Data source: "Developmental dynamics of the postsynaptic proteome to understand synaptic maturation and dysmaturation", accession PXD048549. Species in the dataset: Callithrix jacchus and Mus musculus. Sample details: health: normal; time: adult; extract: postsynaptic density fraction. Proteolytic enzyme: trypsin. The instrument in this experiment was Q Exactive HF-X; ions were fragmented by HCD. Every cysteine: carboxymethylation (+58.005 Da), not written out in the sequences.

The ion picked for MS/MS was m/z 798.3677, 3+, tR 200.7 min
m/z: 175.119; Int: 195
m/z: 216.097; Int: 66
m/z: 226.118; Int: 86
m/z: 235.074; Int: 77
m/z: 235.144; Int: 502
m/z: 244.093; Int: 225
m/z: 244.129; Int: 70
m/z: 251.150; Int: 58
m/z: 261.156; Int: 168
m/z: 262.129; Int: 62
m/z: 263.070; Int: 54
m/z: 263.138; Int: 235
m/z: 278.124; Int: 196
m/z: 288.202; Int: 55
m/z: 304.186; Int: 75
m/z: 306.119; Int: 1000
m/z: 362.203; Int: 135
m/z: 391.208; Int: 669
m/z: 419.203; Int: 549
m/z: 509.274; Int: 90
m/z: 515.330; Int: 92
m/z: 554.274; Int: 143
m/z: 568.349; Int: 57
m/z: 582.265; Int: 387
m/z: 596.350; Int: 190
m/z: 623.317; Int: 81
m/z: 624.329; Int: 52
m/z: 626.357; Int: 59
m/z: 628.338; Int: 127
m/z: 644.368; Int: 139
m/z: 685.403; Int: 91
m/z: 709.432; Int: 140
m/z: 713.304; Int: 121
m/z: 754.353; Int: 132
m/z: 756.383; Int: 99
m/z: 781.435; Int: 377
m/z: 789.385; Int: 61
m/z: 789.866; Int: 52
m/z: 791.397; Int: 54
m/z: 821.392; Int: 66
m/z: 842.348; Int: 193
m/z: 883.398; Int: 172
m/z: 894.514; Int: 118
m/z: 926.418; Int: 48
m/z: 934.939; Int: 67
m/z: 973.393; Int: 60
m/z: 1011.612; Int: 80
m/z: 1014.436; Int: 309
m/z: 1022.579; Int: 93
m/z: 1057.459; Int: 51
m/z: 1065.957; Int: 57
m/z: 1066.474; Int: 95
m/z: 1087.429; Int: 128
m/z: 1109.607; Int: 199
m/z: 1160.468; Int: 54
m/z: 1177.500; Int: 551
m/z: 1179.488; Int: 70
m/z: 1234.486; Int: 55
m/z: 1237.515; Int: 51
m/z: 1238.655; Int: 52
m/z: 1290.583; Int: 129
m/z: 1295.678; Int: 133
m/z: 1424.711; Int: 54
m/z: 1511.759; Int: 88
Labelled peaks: 175.119: y1 +R | 288.202: y2 +I | 515.330: y4 +NI | 644.368: y5 +E | 781.435: y6 +H | 894.514: y7 +I | 1022.579: y8 +Q | 1109.607: y9 +S | 1295.678: y10 +W | 1424.711: y11 +E | 1511.759: y12 +S | 756.383: y12(2+) | 934.939: y15(2+) +NNE | 263.138: b2 +VY | 626.357: y5-H2O | 1057.459: y17-NH3(2+) | 235.144: a2
Interpretation: VYTCNNESEWSQIHENIIR
Chance of being right: 0.99
PTMs: only the fixed ones
Error: +2.5 ppm
Matched intensity: 26%
Bond coverage: 13 of 18
Protein match: Dedicator of cytokinesis 3 (DOCK3, A0A2R8N6S9)
Position in protein: 434-452
Organism: Callithrix jacchus